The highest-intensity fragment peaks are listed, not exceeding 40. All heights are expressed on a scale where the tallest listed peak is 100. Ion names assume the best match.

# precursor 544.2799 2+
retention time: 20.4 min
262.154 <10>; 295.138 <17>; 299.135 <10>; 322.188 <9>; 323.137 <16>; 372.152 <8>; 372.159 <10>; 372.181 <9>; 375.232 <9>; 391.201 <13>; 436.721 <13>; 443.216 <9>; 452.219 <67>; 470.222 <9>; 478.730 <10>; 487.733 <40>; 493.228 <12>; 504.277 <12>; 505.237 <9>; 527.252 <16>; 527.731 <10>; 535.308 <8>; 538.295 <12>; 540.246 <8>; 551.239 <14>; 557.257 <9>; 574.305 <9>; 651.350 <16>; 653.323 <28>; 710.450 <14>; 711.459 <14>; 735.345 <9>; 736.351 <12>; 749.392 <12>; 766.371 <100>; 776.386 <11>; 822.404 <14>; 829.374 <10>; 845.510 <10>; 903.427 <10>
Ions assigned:
- 262.15: y2 +SR
- 391.20: y3 +E
- 504.28: y4 +L
- 651.35: y5 +F
- 766.37: y6 +D
- 903.43: y7 +H
- 452.22: y7^2
- 487.73: y8^2 +A
- 322.19: b3 +LAH
- 443.22: y7-18^2
- 478.73: y8-18^2
Hits:
* LAHDFLESR | 0.99
Chemical formula: C48H74N14O15
Monoisotopic mass: 1086.5458 Da
Precursor mass error: -0.5 ppm
Backbone bonds with an ion: 7 of 8
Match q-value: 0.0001
Stretches of unproven order: S8-R9

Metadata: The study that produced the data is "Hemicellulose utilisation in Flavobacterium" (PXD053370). The material is from Flavobacterium sp. F52. Conditions of this sample: strain: DSM2064 (UW101); material: whole cells; medium: minimal A medium with glucose. Cleavage enzyme: trypsin. Which instrument? Orbitrap Fusion.